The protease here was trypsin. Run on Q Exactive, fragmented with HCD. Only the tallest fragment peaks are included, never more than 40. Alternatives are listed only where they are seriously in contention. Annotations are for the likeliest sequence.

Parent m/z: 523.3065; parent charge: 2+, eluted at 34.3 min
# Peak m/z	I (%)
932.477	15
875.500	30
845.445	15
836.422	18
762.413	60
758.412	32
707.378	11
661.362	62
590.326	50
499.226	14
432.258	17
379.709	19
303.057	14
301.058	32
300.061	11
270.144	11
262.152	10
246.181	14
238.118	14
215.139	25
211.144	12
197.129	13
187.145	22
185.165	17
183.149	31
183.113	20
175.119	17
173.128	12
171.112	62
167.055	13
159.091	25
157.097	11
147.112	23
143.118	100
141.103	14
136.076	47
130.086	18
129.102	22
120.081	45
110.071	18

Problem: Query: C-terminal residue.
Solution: It is lysine (K).

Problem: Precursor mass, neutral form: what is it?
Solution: 1044.598 Da. Working: subtract the proton mass 1.00728 from the m/z, then multiply by 2.

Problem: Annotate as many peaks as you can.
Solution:
| m/z | ion |
|---|---|
| 147.112 | y1 |
| 246.181 | y2 |
| 432.258 | y3 |
| 590.326 | y5 |
| 661.362 | y6 |
| 762.413 | y7 |
| 875.500 | y8 |
| 171.112 | b2 |
| 129.102 | y1-18 |
| 130.086 | y1-17 |
| 143.118 | a2 |
| 187.145 | IT-28 internal |
| 197.129 | IT-18 internal |
| 215.139 | IT internal |
| 159.091 | imm W |

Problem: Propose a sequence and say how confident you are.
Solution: AVITAGTWVK
Certainty: 99%

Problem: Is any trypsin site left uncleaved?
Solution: Zero.

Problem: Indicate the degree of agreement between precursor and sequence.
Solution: Expected m/z 523.3057; deviation +1.6 ppm.